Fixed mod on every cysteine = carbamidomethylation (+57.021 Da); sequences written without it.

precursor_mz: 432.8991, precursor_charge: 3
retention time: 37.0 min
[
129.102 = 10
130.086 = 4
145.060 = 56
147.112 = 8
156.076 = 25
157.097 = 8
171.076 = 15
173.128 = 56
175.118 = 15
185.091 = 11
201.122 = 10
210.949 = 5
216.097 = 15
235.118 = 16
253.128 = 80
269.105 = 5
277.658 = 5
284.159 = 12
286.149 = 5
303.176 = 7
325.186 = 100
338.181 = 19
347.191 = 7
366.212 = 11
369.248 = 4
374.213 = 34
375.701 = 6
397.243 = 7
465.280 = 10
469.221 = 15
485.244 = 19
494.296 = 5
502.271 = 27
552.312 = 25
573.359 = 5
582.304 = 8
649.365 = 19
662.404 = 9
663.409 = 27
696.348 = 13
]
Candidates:
1) SLHMINVQAQR	confident, 99%
Modified residues: none | Matched intensity: 31% | Bond coverage: 9 of 10 | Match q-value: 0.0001 | Protein match: Nebulin (Neb, A0A571BF58) | Protein's organism: Mus musculus
Annotated peaks:
175.118 → y(1)
303.176 → y(2)
374.213 → y(3)
502.271 → y(4)
201.122 → b(2)
338.181 → b(3)
469.221 → b(4)
582.304 → b(5)
696.348 → b(6)
286.149 → y(2)-NH3
485.244 → y(4)-NH3
173.128 → a(2)
Likely co-fragmented peptide: SGAPSVLPH, 2+, precursor 432.73. Ions: b(2) 145.060, y(1) 156.076, b(3) 216.097, y(2) 253.128, y(3) 366.212, y(4) 465.280, y(5) 552.312, y(6) 649.365

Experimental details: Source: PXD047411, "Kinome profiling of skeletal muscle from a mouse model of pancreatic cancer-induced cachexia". Sample species: Mus musculus. Protein digestion was performed with trypsin. MS2 spectra: HCD, acquired on Q Exactive HF.